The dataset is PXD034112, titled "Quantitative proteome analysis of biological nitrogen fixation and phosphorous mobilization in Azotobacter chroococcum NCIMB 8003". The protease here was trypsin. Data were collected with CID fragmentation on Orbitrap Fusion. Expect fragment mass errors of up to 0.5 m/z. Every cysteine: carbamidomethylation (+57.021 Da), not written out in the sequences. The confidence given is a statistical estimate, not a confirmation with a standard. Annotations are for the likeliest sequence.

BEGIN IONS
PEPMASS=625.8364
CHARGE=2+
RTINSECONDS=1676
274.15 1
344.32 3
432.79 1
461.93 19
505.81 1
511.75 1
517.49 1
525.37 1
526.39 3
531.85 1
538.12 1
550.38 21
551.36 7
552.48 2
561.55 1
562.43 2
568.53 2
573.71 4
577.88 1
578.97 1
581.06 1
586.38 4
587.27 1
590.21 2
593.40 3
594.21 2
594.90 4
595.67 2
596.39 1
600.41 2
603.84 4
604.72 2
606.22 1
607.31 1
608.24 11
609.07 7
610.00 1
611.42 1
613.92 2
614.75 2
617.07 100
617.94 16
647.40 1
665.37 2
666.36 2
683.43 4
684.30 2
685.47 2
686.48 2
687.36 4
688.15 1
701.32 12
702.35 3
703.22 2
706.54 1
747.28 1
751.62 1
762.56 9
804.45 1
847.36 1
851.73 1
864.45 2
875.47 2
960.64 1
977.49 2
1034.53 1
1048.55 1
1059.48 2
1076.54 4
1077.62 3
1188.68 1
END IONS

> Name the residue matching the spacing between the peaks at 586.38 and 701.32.
The distance between the peaks is 114.94, which fits the residue mass of aspartate (D), 115.03.

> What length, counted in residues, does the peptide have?
Number of residues: 10.

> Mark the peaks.
550.38 (y4+); 665.37 (y5+ +D); 461.93 (y7++ +TR); 526.39 (y8++ +E); 586.38 (b5+); 701.32 (b6+ +D); 864.45 (b7+ +Y); 1076.54 (b9+ +IV); 683.43 (b6-H2O+); 1059.48 (b9-NH3+); 617.07 (precursor-H2O++); 551.36 (y4+ isotope); 587.27 (b5+ isotope); 702.35 (b6+ isotope); 1077.62 (b9+ isotope)

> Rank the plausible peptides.
QAETRDYIVR
ID confidence: firm, 99%